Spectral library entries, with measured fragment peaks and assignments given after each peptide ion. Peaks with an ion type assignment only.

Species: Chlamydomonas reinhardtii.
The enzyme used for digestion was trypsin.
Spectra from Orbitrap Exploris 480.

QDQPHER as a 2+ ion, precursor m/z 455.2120
- 538.274 : 100% <y4>
- 446.208 : 50% <precursor-H2O²⁺>
- 446.702 : 45% <precursor-NH3²⁺>
- 175.120 : 25% <y1>
- 441.221 : 23% <y3>
- 325.156 : 23% <y5-NH3²⁺>
- 269.641 : 21% <y4²⁺>
- 666.333 : 21% <y5>
- 304.162 : 19% <y2>
- 226.083 : 18% <b2-H2O>
- 244.093 : 18% <b2>
- 227.067 : 16% <b2-NH3>
- 781.360 : 13% <y6>
- 649.307 : 11% <y5-NH3>
- 324.665 : 11% <y5-H2O²⁺>
- 355.124 : 10% <b3-NH3>
- 354.142 : 9% <b3-H2O>
- 521.247 : 6% <y4-NH3>
- 648.323 : 6% <y5-H2O>
- 235.119 : 6% <internal-PH>
- 372.152 : 5% <b3>
- 424.194 : 3% <y3-NH3>
- 207.124 : 3% <internal-PH-CO>
- 216.099 : 3% <a2>
- 286.151 : 2% <y2-H2O>
- 158.093 : 2% <y1-NH3>
- 346.152 : 2% <internal-PHE-H2O>
- 717.294 : 2% <b6-H2O>
- 520.265 : 2% <y4-H2O>
- 364.162 : 2% <internal-PHE>
Probability correct: 0.99